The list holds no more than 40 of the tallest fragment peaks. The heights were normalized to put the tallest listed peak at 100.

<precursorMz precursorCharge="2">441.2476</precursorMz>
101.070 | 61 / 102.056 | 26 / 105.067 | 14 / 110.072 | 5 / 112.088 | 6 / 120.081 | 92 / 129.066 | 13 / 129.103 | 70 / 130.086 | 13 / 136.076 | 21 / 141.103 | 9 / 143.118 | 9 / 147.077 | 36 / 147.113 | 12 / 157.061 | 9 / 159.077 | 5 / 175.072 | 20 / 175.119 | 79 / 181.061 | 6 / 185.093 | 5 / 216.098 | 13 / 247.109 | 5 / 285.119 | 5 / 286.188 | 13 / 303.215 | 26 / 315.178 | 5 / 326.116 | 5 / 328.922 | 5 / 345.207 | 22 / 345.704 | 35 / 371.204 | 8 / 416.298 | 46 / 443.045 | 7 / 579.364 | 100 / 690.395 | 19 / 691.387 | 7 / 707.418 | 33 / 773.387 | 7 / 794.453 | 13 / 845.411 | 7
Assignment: SSQYLKR (99%)
Formula: C38H64N12O12 | Precursor error: +4.5 ppm | Matched intensity: 60% | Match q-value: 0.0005 | Source protein: Uncharacterized protein TP-0789 domain-containing protein (HMPREF9195_01203, A0AA87NMH0) | Location: 171-177 | Neutral mass: 880.481 Da
Ions assigned:
Q immonium	101.070
R-NH3 immonium	112.088
Y immonium	136.076
a2	147.077
b2-H2O	157.061
b2	175.072
y1	175.119
int(SQ)	216.098
b3-H2O	285.119
y2-NH3	286.188
y2	303.215
y5-NH3 2+	345.704
y3	416.298
y4	579.364
y5-NH3	690.395
y5	707.418
y6	794.453

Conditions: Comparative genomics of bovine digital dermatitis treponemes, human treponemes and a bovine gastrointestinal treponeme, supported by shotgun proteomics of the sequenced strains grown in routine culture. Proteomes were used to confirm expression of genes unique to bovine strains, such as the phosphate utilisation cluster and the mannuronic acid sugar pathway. Sample details: organism: Treponema sp. T19; material: cell pellet. Digestion enzyme: trypsin. For these measurements the instrument was Q Exactive.